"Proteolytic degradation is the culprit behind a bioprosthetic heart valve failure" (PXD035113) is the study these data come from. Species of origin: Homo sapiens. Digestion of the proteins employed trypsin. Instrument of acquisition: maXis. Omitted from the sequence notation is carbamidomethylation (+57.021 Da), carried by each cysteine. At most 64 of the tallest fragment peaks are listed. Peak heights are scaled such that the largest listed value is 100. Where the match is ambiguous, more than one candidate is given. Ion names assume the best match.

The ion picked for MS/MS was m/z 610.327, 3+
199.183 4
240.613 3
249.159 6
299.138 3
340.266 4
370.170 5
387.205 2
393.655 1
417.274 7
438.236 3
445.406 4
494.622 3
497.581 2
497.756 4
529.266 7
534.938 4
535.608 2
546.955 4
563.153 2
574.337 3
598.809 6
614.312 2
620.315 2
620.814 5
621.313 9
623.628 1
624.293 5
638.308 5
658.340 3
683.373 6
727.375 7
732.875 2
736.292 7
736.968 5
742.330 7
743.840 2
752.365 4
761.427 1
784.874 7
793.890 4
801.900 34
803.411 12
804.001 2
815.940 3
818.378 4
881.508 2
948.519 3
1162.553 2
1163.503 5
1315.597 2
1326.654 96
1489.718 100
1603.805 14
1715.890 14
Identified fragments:
199.183: a2
370.170: y3-NH3
438.236: internal PSGVP
497.756: y9-NH3 2+
534.938: y14 3+
620.315: y11 2+
727.375: y7
801.900: y14 2+
1326.654: y12
1489.718: y13
1715.890: y15
Likeliest peptide: LLIYSNNQRPSGVPDR
Estimated confidence: 0.90
PTMs: none
Chemical formula: C79H129N25O25
Monoisotopic mass: 1827.9591 Da
Intensity explained: 60%
Bond coverage: 6 of 15
Order taken from the database: N6-R9, P10-R16